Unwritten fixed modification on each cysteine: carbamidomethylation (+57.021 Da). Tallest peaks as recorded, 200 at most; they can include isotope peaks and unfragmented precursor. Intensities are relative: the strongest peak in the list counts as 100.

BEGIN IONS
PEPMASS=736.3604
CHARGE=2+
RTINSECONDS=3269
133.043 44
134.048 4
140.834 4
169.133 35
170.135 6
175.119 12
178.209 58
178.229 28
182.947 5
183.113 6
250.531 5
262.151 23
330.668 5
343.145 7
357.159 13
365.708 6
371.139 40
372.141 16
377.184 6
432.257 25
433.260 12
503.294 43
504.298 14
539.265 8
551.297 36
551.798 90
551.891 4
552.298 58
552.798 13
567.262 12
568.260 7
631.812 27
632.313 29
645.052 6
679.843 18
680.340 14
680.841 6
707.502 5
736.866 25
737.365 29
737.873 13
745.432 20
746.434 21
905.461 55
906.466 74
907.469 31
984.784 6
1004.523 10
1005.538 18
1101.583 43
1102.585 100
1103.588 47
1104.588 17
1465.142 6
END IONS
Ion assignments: y1 +R = 175.119 | y2 +S = 262.151 | y4 +GI = 432.257 | y5 +A = 503.294 | y6 +K[+114.0429] = 745.432 | y7 +C = 905.461 | y8 +V = 1004.523 | y9 +P = 1101.583 | y9(2+) = 551.297 | b3 +[-17.0265]-QVC = 371.139 | b5 +PV = 567.262 | a2 = 183.113 | a3 = 343.145 | a5 = 539.265 | int VCP = 357.159 | Imm-C(cam) = 133.043 | b3 iso1 = 372.141 | y4 iso1 = 433.260 | y5 iso1 = 504.298 | b5 iso1 = 568.260
Potential peptides:
1. [-17.0265]-QVCPVCK[+114.0429]AGISR 0.99
Modified residues: cyclisation to pyroglutamate on the N-terminus and a diglycine remnant of ubiquitin on K7
Precursor error: -0.6 ppm
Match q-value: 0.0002
Stretches of unproven order: Q1-C3, G9-I10

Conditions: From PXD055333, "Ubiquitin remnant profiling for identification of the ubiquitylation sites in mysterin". The biological material was derived from Homo sapiens. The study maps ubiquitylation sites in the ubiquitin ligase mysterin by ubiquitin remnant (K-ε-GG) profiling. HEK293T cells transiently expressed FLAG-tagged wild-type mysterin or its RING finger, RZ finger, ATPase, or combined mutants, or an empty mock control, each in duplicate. Sample conditions: strain: HEK293T; material: cells; extract: K-ε-GG ubiquitin remnant peptide enrichment. The proteins underwent trypsin digestion. Acquired on Orbitrap Fusion Lumos with HCD.